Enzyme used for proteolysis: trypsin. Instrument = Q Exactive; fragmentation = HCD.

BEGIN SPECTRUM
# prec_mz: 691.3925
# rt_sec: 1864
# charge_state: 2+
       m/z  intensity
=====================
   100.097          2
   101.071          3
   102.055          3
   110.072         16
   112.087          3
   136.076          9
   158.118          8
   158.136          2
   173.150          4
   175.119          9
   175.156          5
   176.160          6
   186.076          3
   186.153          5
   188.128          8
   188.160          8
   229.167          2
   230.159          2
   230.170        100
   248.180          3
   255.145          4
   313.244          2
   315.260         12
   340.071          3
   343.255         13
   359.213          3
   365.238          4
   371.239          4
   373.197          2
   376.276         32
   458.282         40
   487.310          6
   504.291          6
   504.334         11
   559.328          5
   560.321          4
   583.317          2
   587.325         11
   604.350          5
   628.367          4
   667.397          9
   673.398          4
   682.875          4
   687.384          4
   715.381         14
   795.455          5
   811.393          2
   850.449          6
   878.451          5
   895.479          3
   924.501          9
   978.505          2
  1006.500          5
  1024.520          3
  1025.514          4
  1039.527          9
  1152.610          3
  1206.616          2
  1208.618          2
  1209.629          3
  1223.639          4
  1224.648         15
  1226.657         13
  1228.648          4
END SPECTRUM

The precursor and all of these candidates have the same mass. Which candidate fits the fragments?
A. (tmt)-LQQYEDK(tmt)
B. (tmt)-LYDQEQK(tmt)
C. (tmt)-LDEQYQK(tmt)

(C)
Matched b and y fragment ions: 4 for A, 6 for B and 12 for C.

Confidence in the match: 0.99
Annotated peaks:
230.170  intact tag
458.282  b2
376.276  y1
715.381  b4
343.255  b1
315.260  a1
587.325  b3
504.334  y2
667.397  y3
1039.527  y6
924.501  y5
136.076  imm(Y)
850.449  a5
487.310  y2-NH3
878.451  b5
1006.500  b6
559.328  a3
795.455  y4
682.875  p-NH3²⁺
687.384  a4
101.071  imm(Q)
102.055  imm(E)
978.505  a6